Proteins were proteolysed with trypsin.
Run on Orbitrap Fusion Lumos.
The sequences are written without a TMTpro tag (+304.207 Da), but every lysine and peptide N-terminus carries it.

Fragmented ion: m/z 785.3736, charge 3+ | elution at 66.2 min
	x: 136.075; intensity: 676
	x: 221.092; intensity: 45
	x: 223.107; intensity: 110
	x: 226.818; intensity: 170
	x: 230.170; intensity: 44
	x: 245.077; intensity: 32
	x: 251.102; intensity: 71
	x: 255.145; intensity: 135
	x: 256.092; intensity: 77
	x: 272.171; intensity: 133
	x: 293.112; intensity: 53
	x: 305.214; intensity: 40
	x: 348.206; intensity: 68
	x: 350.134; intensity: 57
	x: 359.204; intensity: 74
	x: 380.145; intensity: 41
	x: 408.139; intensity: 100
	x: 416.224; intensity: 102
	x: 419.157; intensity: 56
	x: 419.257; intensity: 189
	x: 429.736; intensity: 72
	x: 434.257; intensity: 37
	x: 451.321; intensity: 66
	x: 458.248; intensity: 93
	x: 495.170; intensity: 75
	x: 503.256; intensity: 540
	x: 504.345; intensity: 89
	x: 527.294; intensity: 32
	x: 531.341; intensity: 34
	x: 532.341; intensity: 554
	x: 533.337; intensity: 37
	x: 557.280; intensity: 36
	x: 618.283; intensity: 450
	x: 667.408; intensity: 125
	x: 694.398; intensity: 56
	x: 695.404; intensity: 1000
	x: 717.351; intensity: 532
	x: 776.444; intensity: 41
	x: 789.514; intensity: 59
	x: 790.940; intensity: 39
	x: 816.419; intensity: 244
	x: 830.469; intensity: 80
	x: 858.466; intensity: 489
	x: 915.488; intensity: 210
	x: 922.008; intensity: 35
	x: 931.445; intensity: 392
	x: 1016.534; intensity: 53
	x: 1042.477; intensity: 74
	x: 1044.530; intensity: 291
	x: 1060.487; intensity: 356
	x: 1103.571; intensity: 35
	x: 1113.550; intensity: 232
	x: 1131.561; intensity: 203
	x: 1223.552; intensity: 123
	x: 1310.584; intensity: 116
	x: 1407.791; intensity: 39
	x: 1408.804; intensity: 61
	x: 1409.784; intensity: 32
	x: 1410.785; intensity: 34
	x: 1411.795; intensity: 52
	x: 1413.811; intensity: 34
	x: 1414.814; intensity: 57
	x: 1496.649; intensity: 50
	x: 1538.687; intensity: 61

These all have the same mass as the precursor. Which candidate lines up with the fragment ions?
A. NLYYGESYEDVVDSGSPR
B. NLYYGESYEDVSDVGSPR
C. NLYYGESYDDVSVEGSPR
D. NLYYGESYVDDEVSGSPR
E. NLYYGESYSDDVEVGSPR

A, sequence NLYYGESYEDVVDSGSPR. Series b and y, matched ions: 20 for A, 18 for B, 14 for C, 15 for D and 14 for E.

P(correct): 0.99
Fragment matches: immonium Y (136.075); int YG (221.092); int SY-CO (223.107); int ED (245.077); int SY (251.102); y2-NH3 (255.145); y2 (272.171); int YE (293.112); tag ion (305.214); int YGE (350.134); y3 (359.204); int ESY (380.145); int YED (408.139); y4 (416.224); b1 (419.257); int SYED (495.170); y5 (503.256); a2 (504.345); b2 (532.341); y6 (618.283); a3 (667.408); b3 (695.404); y7 (717.351); y8 (816.419); a4 (830.469); b4 (858.466); b5 (915.488); y9 (931.445); a6 (1016.534); y10-H2O (1042.477); b6 (1044.530); y10 (1060.487); a7 (1103.571); b7-H2O (1113.550); b7 (1131.561); y11 (1223.552); y12 (1310.584); y14 (1496.649); b10 (1538.687)